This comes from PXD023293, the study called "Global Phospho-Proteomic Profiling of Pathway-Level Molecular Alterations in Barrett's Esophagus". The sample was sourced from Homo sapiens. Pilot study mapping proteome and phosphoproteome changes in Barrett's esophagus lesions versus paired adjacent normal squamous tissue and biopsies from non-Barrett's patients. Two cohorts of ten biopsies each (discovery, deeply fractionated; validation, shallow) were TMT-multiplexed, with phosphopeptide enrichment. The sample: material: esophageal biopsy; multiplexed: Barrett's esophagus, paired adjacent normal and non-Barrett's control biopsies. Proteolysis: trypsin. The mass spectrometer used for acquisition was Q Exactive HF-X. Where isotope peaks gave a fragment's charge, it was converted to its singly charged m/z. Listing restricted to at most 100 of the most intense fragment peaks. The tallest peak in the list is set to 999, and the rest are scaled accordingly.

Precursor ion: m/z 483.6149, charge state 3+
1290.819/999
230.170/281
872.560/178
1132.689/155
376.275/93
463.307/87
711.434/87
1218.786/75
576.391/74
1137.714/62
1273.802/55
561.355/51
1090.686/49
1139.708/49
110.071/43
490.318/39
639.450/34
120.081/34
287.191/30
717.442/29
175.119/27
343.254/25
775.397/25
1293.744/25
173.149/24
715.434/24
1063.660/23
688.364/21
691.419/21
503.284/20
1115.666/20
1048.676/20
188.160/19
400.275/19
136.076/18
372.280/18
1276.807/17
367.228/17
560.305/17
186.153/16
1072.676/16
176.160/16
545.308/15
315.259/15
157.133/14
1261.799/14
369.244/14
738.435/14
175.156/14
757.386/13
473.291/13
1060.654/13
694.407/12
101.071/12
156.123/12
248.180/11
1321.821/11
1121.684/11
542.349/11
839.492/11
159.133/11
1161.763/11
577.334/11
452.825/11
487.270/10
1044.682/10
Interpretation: [TMT6plex]-IC[Carbamidomethyl]GQSLANK[TMT6plex]
Assignment confidence: 90%
Modifications: a TMT 6/10/11-plex tag on the N-terminus, carbamidomethylation on C2 and a TMT 6/10/11-plex tag on K9; Molecular formula: C56[13C]8H111N15[15N]2O18S; Backbone bonds with an ion: 8 of 8; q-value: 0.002; Protein match: Flavin-containing monooxygenase 5 (FMO5, P49326); Species: Homo sapiens; Precursor neutral mass: 1447.823 Da; Residues whose order the peaks leave open: none
Peak identities: {"y1": 376.275, "y2": 490.318, "y3": 561.355, "b1": 343.254, "b2": 503.284, "b3": 560.305, "b4": 688.364, "b5": 775.397, "y2-NH3": 473.291, "b5-H2O": 757.386, "a1": 315.259, "imm Q": 101.071, "tag ion": 230.170}